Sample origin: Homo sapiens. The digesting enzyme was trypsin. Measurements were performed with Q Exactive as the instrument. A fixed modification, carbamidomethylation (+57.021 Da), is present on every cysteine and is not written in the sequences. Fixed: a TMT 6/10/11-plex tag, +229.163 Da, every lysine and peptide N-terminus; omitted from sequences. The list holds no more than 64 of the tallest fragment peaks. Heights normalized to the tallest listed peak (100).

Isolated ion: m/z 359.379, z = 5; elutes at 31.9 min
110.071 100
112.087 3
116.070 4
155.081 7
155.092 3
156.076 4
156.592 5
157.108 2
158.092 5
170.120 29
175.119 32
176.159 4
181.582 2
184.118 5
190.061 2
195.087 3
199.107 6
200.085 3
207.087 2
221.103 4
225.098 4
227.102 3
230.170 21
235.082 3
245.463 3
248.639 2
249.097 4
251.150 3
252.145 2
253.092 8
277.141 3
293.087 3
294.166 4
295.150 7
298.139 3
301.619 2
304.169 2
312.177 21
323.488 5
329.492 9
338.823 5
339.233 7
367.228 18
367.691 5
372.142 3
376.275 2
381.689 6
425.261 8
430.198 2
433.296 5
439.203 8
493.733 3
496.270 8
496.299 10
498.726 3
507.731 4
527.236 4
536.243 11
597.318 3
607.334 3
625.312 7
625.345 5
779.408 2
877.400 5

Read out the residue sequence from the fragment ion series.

The precursor at m/z 359.379 with charge 5+ has a neutral mass of 1791.859 Da.

Reading from the C-terminal end, the y series starts at water plus a proton (19.018):
y1 175.119: +156.101 = R
y2 312.177: +137.058 = H
y3 425.261: +113.084 = L/I
y4 496.299: +71.038 = A
y5 625.345: +129.046 = E
y7 779.408: +154.063 = perhaps G + P (order unknown)
MH+ - last y ion: 1013.46 = a gap of unknown composition

The b-ion series, read from the N-terminus, with a start of 1.007 (one proton):
b1 367.228: +366.221 = H with the terminal +229.16
b2 496.270: +129.042 = E
b3 625.312: +129.042 = E
b5 877.400: +252.088 = perhaps D + H (order unknown)

Between the cleavages of b 877.400 and y 779.408, by the precursor mass: 137.07 = H

Putting the steps together: HEE{252.088}H{154.063}EALHR. This is not a full sequence. Any L could be I.

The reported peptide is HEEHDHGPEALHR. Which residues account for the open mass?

- HD: calculated 252.086, observed 252.088
- GP: calculated 154.074, observed 154.063
The peptide's calculated mass is 1791.860 Da.

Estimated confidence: very strong
Peak labels: 175.119 y1, 312.177 y2, 156.592 y2^2, 425.261 y3, 496.299 y4, 625.345 y5, 779.408 y7, 367.228 b1, 184.118 b1^2, 496.270 b2, 248.639 b2^2, 625.312 b3, 381.689 b4^2, 877.400 b5, 439.203 b5^2, 507.731 b6^2, 338.823 b6^3, 536.243 b7^2, 157.108 y1-H2O, 158.092 y1-NH3, 294.166 y2-H2O, 295.150 y2-NH3, 607.334 y5-H2O, 304.169 y5-H2O^2, 430.198 b5-H2O^2, 498.726 b6-H2O^2, 527.236 b7-H2O^2, 339.233 a1, 597.318 a3, 155.081 internal GP, 195.087 internal HG, 199.107 internal PE-CO, 225.098 internal HD-CO, 227.102 internal PE, 251.150 internal LH, 253.092 internal HD, 298.139 internal PEA, 110.071 immonium H, 112.087 immonium R-NH3, 230.170 tag ion